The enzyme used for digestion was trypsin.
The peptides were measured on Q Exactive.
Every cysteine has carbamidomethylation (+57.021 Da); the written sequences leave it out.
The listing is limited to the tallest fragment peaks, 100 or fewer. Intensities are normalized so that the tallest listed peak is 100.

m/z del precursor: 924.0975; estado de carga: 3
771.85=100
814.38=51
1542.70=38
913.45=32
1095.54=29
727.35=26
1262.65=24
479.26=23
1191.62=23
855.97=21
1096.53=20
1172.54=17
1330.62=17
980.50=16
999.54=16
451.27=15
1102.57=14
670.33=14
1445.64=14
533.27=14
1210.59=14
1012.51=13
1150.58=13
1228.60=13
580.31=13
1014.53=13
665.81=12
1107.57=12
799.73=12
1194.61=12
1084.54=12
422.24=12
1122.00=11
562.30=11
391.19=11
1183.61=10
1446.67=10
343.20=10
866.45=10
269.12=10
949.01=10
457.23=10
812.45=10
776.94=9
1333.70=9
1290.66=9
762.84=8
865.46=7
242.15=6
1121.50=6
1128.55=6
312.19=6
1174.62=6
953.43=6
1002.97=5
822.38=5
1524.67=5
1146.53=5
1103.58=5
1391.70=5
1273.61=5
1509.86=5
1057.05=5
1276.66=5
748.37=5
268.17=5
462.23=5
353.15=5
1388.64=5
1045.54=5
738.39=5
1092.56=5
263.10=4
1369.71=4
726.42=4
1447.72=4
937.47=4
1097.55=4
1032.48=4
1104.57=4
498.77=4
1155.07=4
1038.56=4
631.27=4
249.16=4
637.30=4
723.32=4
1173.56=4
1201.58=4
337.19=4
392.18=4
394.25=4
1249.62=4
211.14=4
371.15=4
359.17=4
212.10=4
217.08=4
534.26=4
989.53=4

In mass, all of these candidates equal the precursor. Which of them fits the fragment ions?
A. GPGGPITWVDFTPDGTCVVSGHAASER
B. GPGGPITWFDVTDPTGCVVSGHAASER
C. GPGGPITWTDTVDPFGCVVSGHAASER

Select A (GPGGPITWVDFTPDGTCVVSGHAASER). The counts of b and y ions that match are 29 for A, 22 for B and 16 for C.

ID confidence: 99%
Fragment annotation: 211.14 is int. PI | 212.10 is b3 | 217.08 is int. SE | 263.10 is int. DF | 268.17 is int. GPI | 269.12 is b4 | 312.19 is int. PIT | 343.20 is int. VVSG | 359.17 is int. CVV | 371.15 is int. TPDG | 391.19 is y3 | 422.24 is int. PGGPI | 451.27 is a6 | 457.23 is y9(2+) | 462.23 is y4 | 479.26 is b6 | 533.27 is y5 | 562.30 is b7-18 | 580.31 is b7 | 637.30 is y12(2+) | 665.81 is y13(2+) | 670.33 is y6 | 723.32 is y14(2+) | 727.35 is y7 | 748.37 is b8-18 | 762.84 is y15-18(2+) | 771.85 is y15(2+) | 814.38 is y8 | 822.38 is y16(2+) | 865.46 is b9 | 913.45 is y9 | 953.43 is y18(2+) | 980.50 is b10 | 1002.97 is y19(2+) | 1012.51 is y10 | 1146.53 is y21(2+) | 1172.54 is y11 | 1210.59 is b12-18 | 1228.60 is b12 | 1273.61 is y12 | 1330.62 is y13 | 1445.64 is y14 | 1524.67 is y15-18 | 1542.70 is y15